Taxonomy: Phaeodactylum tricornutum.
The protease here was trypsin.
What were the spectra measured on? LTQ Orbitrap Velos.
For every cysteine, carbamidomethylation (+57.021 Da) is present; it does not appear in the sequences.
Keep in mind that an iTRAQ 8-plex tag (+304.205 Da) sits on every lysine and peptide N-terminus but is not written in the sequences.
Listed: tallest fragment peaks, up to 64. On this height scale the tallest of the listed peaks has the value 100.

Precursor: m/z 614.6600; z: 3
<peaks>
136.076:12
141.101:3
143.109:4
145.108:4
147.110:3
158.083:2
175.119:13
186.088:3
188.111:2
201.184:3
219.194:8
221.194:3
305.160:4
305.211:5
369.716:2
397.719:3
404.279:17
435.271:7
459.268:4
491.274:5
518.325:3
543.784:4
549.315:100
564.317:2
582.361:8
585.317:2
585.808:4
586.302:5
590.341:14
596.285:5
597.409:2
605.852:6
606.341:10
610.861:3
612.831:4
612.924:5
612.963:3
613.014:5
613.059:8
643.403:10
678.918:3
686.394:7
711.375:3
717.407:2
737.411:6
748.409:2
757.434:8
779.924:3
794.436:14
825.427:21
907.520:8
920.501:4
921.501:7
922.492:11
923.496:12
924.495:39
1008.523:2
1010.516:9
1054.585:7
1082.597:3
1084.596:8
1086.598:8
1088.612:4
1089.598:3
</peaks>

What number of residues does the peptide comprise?
Peptide length = 14 residues.

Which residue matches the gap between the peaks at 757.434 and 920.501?
Gap: 163.067 | Match: tyrosine (Y) | Residue mass: 163.063

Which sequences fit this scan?
ADVFGQYANLNLGR
Conf.: very high, 99%
Other candidates: -

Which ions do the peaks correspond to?
y1 175.119, y4 459.268, y6 686.394, y7 757.434, y8 920.501, b2 491.274, b3 590.341, b4 737.411, b5 794.436, b6 922.492, Y immonium 136.076, cleaved tag 305.211, b6 isotope 923.496

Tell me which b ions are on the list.
b2, b3, b4, b5 and b6.

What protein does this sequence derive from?
Small ribosomal subunit protein mS33 (PHATRDRAFT_49627, B7GB96), residues 26 to 39.

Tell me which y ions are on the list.
y1, y4, y6, y7 and y8.